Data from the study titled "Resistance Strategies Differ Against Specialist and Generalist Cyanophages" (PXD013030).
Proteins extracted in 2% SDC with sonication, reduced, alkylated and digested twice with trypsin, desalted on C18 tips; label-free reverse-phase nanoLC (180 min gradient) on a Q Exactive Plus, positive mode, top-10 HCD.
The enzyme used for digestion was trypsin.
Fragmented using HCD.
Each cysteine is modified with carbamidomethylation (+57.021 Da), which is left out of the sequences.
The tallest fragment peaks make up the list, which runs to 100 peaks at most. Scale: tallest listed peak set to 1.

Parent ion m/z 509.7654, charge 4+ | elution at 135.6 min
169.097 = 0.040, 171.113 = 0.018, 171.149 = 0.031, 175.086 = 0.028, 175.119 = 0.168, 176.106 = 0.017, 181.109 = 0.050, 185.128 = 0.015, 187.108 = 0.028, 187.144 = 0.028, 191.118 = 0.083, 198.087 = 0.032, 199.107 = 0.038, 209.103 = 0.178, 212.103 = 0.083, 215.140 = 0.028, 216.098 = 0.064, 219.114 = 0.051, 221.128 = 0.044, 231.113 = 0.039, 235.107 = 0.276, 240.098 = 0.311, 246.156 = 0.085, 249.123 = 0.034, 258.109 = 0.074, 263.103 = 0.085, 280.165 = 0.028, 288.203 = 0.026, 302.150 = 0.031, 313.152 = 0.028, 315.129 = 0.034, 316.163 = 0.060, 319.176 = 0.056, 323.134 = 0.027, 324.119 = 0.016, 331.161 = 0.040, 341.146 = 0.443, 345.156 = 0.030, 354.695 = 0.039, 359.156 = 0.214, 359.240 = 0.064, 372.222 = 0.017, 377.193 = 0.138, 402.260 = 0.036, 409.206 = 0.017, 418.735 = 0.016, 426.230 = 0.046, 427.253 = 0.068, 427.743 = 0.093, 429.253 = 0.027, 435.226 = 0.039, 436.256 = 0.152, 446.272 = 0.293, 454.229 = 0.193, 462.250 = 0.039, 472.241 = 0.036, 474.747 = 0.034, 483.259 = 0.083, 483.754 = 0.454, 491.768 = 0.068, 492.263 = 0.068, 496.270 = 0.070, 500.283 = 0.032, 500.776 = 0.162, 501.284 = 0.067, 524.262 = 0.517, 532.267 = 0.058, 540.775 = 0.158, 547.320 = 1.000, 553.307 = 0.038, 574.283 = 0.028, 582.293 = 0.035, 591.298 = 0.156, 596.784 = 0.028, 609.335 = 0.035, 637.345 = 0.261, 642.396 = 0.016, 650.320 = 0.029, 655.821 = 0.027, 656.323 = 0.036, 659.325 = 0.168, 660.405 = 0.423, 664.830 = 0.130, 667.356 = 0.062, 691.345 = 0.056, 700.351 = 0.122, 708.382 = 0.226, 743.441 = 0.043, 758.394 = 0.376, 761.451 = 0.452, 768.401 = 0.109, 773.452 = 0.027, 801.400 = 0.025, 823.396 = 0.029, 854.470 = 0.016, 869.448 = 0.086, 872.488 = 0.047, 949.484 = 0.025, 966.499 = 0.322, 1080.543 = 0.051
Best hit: HAPAFLAFTNPTTNSYKR (99%)
PTMs: none
Chemical formula: C93H138N26O26
Theoretical neutral mass: 2035.0276 Da
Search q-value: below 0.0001
Measured neutral mass: 2035.032 Da
Fragment assignments:
y1: 175.12
a2: 181.11
b2: 209.10
internal TNP: 313.15
internal PAF: 316.16
b6++: 319.18
b7++: 354.70
b4: 377.19
internal PAFL: 429.25
y7++: 435.23
y8-H2O++: 474.75
y8++: 483.75
a5: 496.27
internal PAFLA: 500.28
b5: 524.26
y9-NH3++: 532.27
y9++: 540.78
y4: 553.31
y10-H2O++: 582.29
y10++: 591.30
b6: 637.35
y5-NH3: 650.32
y11-NH3++: 656.32
y11++: 664.83
y5: 667.36
y12-H2O++: 691.35
y12++: 700.35
b7: 708.38
y6: 768.40
y7: 869.45
y8: 966.50
y9: 1080.54